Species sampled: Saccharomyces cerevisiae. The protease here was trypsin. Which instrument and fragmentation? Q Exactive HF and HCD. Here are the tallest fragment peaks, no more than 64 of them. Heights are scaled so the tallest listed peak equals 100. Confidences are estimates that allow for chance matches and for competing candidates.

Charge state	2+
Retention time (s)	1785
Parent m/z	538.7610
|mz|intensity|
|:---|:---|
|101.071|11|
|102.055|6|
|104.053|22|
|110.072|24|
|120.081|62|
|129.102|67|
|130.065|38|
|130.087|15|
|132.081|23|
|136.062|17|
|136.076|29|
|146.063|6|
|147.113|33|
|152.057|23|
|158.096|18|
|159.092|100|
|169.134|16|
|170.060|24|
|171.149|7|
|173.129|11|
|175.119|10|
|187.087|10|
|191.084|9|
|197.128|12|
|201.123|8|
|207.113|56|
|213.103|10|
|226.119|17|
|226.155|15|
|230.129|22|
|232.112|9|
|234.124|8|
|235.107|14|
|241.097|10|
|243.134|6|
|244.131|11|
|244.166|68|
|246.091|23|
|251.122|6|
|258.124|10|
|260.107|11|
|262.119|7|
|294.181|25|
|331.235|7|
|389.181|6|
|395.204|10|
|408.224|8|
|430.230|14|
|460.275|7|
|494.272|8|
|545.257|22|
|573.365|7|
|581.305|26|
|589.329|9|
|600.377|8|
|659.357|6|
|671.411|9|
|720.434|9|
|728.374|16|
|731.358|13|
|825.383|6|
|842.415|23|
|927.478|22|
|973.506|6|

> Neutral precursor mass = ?
1075.507 Da. Working: subtract the proton mass 1.00728 from the m/z, then multiply by 2.

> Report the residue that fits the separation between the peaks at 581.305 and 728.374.
Gap of 147.069 observed, consistent with residue mass 147.068 for phenylalanine (F).

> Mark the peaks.
175.119: y1, 395.204: y3, 494.272: y4, 581.305: y5, 728.374: y6, 842.415: y7, 235.107: b2, 825.383: y7-17, 207.113: a2, 120.081: F immonium, 136.076: Y immonium

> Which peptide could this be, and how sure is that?
SFNFSVYGR [confident, 99%]

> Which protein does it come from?
Golgi apparatus membrane protein TVP18 (TVP18, Q04767), residues 20 to 28.

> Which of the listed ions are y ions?
y1, y3, y4, y5, y6 and y7.

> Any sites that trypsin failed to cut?
None present.

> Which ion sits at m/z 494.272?
m/z 494.272 is assigned as y4, that is, the last 4 residues (VYGR), charge 1+.